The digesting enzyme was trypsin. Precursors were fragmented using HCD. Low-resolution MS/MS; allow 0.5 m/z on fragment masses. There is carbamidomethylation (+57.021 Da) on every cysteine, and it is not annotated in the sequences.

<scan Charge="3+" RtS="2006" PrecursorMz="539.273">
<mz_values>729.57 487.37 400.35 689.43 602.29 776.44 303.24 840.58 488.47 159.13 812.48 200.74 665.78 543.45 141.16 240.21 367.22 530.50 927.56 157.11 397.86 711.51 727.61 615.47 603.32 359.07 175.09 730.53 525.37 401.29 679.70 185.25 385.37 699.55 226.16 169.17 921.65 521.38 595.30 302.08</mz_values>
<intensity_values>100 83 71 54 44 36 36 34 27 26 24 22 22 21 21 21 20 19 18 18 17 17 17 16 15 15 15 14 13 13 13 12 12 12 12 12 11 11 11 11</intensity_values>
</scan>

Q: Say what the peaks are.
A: y1+ 175.09 | y3+ 303.24 | y4+ 400.35 | y4++ 200.74 | y5+ 487.37 | y6+ 602.29 | y7+ 689.43 | y8+ 776.44 | y12++ 615.47 | y14++ 729.57 | b2+ 159.13 | b5+ 543.45 | b7+ 727.61 | b8+ 840.58 | b9+ 927.56 | b2-H2O+ 141.16 | b5-H2O+ 525.37 | y4+ iso1 401.29 | y5+ iso1 488.47 | y6+ iso1 603.32

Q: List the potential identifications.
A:
1. GTEVRPSLSSDSPAGR - 98%